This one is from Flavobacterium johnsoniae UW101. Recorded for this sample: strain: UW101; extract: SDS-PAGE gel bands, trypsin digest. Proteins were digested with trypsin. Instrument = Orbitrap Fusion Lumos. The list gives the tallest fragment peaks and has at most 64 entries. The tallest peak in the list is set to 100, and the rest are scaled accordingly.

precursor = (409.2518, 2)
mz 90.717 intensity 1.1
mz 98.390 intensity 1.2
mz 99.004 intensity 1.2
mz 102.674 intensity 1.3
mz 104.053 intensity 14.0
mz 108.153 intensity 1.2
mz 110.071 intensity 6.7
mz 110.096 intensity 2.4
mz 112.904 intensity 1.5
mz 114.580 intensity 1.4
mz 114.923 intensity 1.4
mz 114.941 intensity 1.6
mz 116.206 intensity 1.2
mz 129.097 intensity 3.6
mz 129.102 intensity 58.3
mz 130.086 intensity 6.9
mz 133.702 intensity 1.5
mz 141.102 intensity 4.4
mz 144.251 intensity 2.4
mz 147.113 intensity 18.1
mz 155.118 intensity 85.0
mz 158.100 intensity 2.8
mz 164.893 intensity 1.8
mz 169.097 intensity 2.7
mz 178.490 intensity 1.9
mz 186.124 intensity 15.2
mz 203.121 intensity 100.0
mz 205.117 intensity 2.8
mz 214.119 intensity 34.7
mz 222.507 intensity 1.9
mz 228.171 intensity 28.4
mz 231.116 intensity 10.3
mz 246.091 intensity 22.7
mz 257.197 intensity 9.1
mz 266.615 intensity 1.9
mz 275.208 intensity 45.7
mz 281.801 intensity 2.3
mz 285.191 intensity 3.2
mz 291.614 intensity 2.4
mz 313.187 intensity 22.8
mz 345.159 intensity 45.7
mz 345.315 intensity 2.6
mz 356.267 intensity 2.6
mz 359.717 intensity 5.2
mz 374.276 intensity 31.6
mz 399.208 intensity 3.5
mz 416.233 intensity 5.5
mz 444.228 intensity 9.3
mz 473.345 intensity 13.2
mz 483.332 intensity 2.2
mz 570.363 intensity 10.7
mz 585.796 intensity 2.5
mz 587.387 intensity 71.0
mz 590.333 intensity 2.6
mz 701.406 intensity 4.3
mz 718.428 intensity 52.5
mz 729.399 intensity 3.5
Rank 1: VMNVVKK
Match confidence: very high, 99%
Modified residues: none | Molecular formula: C36H68N10O9S | Theoretical neutral mass: 816.4891 Da | Precursor error: -0.1 ppm | Intensity explained: 80% | Backbone bonds with an ion: 6 of 6 | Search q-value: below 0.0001 | Protein match: Uncharacterized protein (Fjoh_0609, A5FMC3) | Taxon: Flavobacterium johnsoniae | Precursor neutral mass: 816.489 Da | Residues whose order the peaks leave open: none
Assignments: {"147.113": "y1", "275.208": "y2", "374.276": "y3", "473.345": "y4", "587.387": "y5", "718.428": "y6", "359.717": "y6^2", "231.116": "b2", "345.159": "b3", "444.228": "b4", "129.102": "y1-18", "130.086": "y1-17", "257.197": "y2-18", "356.267": "y3-18", "570.363": "y5-17", "701.406": "y6-17", "203.121": "a2", "416.233": "a4", "186.124": "int NV-28", "214.119": "int NV", "228.171": "int VK", "246.091": "int MN", "313.187": "int NVV", "104.053": "M immonium"}